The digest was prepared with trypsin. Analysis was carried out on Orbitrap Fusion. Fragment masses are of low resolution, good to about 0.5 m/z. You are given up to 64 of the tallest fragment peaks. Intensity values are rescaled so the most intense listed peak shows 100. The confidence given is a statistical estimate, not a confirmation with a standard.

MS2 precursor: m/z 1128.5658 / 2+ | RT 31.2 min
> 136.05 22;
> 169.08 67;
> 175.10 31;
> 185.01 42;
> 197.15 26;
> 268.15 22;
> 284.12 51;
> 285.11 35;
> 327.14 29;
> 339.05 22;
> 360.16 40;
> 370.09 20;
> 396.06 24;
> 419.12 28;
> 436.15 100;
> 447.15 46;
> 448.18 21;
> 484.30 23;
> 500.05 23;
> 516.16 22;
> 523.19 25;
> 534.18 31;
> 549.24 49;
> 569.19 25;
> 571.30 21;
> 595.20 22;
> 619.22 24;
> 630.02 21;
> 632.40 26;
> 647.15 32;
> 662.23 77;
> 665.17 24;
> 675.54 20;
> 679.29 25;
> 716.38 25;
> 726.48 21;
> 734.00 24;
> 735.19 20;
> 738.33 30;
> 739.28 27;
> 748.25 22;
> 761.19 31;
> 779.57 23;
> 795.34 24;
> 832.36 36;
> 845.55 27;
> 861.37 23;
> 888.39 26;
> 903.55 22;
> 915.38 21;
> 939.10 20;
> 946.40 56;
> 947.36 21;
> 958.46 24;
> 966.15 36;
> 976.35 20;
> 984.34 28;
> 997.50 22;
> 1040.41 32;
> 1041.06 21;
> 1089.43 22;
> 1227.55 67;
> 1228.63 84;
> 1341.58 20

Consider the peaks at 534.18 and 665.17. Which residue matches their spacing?
Measured gap 130.99 versus residue mass 131.04: a match to methionine (M).

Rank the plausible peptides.
SPVYSMSYNPALNAVLIC(cam)TR
Confidence: 0.99
Close rivals: none found

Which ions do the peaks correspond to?
- Imm-Y, 136.05
- y_1, 175.10
- b_2, 185.01
- b_3, 284.12
- a_4 or y_3-NH3, 419.12
- y_3, 436.15
- b_4, 447.15
- b_5-H2O, 516.16
- b_5, 534.18
- y_4, 549.24
- b_6-H2O, 647.15
- y_5, 662.23
- b_6, 665.17
- y_6, 761.19
- y_7, 832.36
- b_8, 915.38
- y_8, 946.40
- y_8 iso1, 947.36
- y_11, 1227.55
- y_12, 1341.58